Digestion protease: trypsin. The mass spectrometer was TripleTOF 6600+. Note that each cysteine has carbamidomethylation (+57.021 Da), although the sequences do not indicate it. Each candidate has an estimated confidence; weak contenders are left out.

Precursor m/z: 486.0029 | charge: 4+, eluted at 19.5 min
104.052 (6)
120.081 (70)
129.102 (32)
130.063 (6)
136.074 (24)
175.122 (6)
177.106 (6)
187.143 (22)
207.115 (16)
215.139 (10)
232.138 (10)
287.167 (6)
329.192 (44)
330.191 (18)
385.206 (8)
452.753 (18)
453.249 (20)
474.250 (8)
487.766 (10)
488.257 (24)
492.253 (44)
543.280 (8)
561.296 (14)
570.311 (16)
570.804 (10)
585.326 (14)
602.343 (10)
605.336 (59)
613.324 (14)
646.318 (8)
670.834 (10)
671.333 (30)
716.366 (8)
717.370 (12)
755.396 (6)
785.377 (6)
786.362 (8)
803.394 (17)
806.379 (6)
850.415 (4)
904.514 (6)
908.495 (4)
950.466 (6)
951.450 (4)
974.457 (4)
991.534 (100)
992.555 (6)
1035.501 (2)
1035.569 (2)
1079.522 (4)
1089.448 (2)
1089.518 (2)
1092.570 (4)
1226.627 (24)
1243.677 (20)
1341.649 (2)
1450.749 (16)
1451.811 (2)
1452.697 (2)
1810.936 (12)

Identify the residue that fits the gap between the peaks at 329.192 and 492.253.
Observed 163.061, residue mass 163.063, matched to tyrosine (Y).

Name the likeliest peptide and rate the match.
MKVEIDSFSGNKIYPGR (confidence 99%)

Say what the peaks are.
232.14 y2, 329.19 y3, 492.25 y4, 605.34 y5, 904.51 y8, 452.75 y8++, 991.53 y9, 613.32 y11++, 670.83 y12++, 561.30 y15+++, 488.26 b4, 716.37 b6, 803.39 b7, 950.47 b8, 474.25 y4-H2O, 487.77 y9-NH3++, 785.38 b7-H2O, 786.36 b7-NH3, 104.05 imm. M, 120.08 imm. F, 136.07 imm. Y